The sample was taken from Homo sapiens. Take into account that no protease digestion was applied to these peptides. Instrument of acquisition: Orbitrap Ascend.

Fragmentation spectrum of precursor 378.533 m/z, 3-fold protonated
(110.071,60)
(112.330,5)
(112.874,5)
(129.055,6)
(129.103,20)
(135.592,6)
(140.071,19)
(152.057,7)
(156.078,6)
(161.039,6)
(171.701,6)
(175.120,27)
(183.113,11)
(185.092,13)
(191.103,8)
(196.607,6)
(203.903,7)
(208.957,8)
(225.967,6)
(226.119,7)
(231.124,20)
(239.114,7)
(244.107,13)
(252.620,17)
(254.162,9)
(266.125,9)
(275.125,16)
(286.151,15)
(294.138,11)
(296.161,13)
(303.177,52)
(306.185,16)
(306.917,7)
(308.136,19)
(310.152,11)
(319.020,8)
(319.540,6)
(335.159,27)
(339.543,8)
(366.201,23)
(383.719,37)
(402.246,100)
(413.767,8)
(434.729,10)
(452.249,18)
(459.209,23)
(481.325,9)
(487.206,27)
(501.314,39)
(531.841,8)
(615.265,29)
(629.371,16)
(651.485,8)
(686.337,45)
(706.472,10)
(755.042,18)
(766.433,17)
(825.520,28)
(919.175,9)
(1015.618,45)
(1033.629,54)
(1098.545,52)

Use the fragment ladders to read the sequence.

Converting the precursor at m/z 378.533 (3+) to neutral mass gives 1132.577 Da.

y series, read from the C-terminus, beginning at water plus a proton (19.018):
y1 175.120: +156.102 = R
y2 303.177: +128.057 = Q
y3 402.246: +99.069 = V
y4 501.314: +99.068 = V
y5 629.371: +128.057 = Q
y6 766.433: +137.062 = H
Beyond the last y ion, up to the whole peptide (MH+): 367.15 = residues left unassigned

What the steps support is <gap 367.15>HQVVQR; they leave the rest open.

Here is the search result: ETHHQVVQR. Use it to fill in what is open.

The gap of 367.15 is ETH, calculated 367.149.
Peptide mass: 1132.574 Da (calculated).

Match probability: 99%
Peak assignments: 110.071 = immonium H, 175.120 = y1, 239.114 = internal TH, 244.107 = b4-H2O 2+, 266.125 = internal HQ, 275.125 = internal HH, 286.151 = y2-NH3, 303.177 = y2, 308.136 = b5-H2O 2+, 383.719 = y6 2+, 402.246 = y3, 452.249 = y7 2+, 487.206 = b4-H2O, 501.314 = y4, 615.265 = b5-H2O, 629.371 = y5, 766.433 = y6